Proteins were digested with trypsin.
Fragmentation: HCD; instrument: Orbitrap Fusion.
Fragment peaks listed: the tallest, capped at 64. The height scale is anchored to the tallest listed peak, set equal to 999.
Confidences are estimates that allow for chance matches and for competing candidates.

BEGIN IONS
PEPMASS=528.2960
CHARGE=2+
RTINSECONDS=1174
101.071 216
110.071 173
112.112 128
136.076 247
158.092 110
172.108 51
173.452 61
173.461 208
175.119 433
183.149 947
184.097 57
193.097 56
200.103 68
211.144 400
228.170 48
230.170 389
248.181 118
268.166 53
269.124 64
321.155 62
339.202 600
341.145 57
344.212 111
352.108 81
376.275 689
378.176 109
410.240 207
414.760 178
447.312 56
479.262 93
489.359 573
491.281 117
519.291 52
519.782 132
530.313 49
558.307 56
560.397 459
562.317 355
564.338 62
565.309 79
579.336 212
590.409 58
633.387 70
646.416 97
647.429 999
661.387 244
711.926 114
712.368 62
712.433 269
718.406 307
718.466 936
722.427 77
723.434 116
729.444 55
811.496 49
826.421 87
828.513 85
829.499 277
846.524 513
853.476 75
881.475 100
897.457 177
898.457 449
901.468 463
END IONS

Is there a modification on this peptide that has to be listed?
Yes, specifically a TMT 6/10/11-plex tag on the N-terminus.

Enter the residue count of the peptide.
It has 7 residues.

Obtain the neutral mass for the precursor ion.
It comes to 1054.577 Da, via (m/z − 1.00728) × 2.

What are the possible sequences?
  (tmt)-NFAVGYR - 99%

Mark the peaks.
175.119 is y1, 230.170 is intact tag, 562.317 is b3, 718.406 is b5, 136.076 is Y immonium, 661.387 is b4, 519.782 is parent-NH3²⁺, 491.281 is b2, 344.212 is b1, 158.092 is y1-NH3, 378.176 is y3-NH3, 881.475 is b6, 565.309 is y5, 853.476 is a6, 633.387 is a4, 321.155 is y2-NH3, 712.368 is y6, 519.291 is parent-H2O²⁺

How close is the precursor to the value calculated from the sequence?
Theoretical m/z = 528.2954, thus error = +1.1 ppm.

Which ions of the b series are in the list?
b1, b2, b3, b4, b5 and b6.

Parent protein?
Non-selective voltage-gated ion channel VDAC2 (VDAC2, P45880), residues 179 to 185.